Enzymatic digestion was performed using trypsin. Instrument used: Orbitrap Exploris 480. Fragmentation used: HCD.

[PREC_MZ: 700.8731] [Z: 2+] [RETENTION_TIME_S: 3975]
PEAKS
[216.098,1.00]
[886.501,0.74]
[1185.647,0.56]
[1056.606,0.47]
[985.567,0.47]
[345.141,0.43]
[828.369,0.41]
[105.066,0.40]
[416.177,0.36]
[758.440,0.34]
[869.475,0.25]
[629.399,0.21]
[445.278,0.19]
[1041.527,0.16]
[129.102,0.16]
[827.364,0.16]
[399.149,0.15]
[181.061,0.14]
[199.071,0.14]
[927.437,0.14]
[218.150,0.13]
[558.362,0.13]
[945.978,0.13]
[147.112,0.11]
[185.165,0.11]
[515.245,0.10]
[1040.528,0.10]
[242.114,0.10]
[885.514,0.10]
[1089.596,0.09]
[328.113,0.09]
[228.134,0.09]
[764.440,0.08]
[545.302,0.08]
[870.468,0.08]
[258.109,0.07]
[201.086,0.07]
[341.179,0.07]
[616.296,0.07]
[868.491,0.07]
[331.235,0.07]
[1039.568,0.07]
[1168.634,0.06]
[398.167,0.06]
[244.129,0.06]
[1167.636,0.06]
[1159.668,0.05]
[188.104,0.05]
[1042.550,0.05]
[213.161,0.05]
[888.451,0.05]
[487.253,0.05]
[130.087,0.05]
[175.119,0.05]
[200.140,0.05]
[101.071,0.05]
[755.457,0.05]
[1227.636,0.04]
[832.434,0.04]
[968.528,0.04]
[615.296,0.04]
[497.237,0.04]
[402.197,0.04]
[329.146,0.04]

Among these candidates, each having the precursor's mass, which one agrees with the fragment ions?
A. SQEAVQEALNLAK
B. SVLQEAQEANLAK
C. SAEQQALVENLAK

A; SQEAVQEALNLAK. b and y ion matches: 15 for A, 5 for B and 6 for C.

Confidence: almost certain
Interpreted peaks: 101.071 is imm. Q, 129.102 is y1-H2O, 130.087 is y1-NH3, 147.112 is y1, 188.104 is a2, 199.071 is b2-NH3, 200.140 is y2-H2O, 201.086 is internal EA, 216.098 is b2, 218.150 is y2, 228.134 is internal VQ, 258.109 is internal QE, 328.113 is b3-NH3, 329.146 is internal QEA, 331.235 is y3, 345.141 is b3, 398.167 is b4-H2O, 399.149 is b4-NH3, 416.177 is b4, 445.278 is y4, 487.253 is a5, 497.237 is b5-H2O, 515.245 is b5, 558.362 is y5, 629.399 is y6, 758.440 is y7, 868.491 is y8-H2O, 869.475 is y8-NH3, 886.501 is y8, 985.567 is y9, 1056.606 is y10, 1167.636 is y11-H2O, 1168.634 is y11-H2O M+1, 1185.647 is y11